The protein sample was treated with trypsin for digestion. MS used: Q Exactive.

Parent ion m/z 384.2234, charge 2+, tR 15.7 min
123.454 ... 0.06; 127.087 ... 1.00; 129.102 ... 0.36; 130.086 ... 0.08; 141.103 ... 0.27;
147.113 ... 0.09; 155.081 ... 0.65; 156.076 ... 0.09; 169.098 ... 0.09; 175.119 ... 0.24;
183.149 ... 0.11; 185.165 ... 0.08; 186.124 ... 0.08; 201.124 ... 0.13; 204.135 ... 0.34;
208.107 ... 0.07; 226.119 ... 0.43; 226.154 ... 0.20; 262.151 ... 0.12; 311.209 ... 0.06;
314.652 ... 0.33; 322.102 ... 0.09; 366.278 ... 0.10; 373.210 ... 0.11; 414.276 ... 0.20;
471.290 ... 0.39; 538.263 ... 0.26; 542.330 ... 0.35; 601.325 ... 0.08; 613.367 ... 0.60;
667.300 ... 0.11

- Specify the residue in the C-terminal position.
  Residue: lysine (K).

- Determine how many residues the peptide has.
  A total of 9 residues.

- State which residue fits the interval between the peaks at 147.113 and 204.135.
  The residue mass of glycine (G) is 57.021, which matches the gap of 57.022.

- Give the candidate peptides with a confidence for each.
  GPAAGPLGK - very strong, 99%

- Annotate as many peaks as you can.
  127.087 -> a(2) | 155.081 -> b(2) | 613.367 -> y(7) | 226.119 -> b(3) | 471.290 -> y(5) | 129.102 -> y(1)-H2O | 542.330 -> y(6) | 204.135 -> y(2) | 141.103 -> int. PA-CO | 414.276 -> y(4) | 147.113 -> y(1) | 169.098 -> int. PA | 186.124 -> y(2)-H2O | 130.086 -> y(1)-NH3 | 208.107 -> b(3)-H2O

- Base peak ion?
  m/z 127.087 is due to a(2), that is, the first 2 residues (GP), charge 1+, minus CO.

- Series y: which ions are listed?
  y1, y2, y4, y5, y6 and y7.

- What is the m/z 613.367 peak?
  What appears at m/z 613.367 is y(7), namely the last 7 residues (AAGPLGK), charge 1+.